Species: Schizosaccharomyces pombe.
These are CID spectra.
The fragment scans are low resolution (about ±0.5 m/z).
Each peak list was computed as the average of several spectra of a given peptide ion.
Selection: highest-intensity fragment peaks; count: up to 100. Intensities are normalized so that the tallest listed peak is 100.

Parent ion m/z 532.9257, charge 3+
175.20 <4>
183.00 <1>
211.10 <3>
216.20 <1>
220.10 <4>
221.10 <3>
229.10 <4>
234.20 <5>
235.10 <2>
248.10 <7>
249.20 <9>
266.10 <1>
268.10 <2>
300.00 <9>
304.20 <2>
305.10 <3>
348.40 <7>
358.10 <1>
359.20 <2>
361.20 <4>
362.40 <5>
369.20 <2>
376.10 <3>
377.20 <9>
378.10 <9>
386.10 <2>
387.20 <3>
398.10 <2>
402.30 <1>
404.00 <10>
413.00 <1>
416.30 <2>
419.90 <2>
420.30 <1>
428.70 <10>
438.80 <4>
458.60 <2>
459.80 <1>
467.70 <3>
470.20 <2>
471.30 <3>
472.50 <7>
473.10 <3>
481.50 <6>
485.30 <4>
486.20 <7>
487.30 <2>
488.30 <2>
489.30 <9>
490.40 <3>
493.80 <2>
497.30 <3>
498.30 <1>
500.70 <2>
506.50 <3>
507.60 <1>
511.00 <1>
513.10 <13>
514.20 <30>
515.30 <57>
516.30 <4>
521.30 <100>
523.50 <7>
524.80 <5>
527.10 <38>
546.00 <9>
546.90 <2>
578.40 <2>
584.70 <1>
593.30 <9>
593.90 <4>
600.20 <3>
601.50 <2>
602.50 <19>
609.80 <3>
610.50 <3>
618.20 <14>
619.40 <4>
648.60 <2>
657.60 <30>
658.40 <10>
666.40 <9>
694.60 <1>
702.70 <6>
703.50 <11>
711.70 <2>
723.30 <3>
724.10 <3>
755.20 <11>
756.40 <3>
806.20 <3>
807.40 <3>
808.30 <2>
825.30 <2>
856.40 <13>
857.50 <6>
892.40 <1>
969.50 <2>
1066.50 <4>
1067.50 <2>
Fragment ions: y1 at 175.20 | y2 at 304.20 | y3 at 361.20 | y4 at 489.30 | y5 at 618.20 | y6 at 755.20 | y6^2 at 378.10 | y7 at 856.40 | y7^2 at 428.70 | y8^2 at 485.30 | y9 at 1066.50 | y10^2 at 602.50 | y11^2 at 666.40 | y10-H2O^2 at 593.30 | b2-NH3 at 249.20 | b3-H2O at 376.10 | b3-NH3 at 377.20 | b4-H2O at 513.10 | b4-NH3 at 514.20 | b9-H2O^2 at 546.00 | parent-H2O^3 at 527.10 | y7 13C at 857.50 | y9 13C at 1067.50
First choice: QHQHPLTHEQGER (0.99)
Elemental formula: C66H101N25O22 | Explained intensity: 36% | Bonds covered: 11 of 12 | Source protein: Cell division control protein 42 homolog (cdc42, Q01112)